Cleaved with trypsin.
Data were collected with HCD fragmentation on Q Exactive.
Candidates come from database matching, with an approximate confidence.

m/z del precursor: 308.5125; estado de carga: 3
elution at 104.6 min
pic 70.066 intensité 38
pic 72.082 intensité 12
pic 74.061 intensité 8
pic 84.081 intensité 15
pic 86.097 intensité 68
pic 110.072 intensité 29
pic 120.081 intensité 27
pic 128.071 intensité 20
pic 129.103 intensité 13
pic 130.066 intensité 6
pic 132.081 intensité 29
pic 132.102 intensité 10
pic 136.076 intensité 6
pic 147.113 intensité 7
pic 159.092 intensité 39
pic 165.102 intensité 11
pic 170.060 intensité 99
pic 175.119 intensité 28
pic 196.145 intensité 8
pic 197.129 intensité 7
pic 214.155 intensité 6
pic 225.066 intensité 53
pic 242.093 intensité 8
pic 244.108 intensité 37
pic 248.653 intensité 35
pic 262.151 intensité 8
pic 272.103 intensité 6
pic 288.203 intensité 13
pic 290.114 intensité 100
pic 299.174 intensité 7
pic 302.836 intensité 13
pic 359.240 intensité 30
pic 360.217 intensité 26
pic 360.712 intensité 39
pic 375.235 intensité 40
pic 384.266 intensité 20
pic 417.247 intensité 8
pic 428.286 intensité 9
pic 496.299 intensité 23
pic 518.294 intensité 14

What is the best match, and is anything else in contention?
WQLHALR [0.99]

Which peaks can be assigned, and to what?
immonium L/I 86.097, immonium H 110.072, immonium W 159.092, y1 175.119, y4++ 248.653, y2 288.203, precursor-NH3+++ 302.836, y3 359.240, y6-NH3++ 360.712, y4 496.299

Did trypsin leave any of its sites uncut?
Missed sites: 0.

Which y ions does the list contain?
y1, y2, y3 and y4.

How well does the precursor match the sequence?
The computed m/z is 308.5118; the error is therefore +2.1 ppm.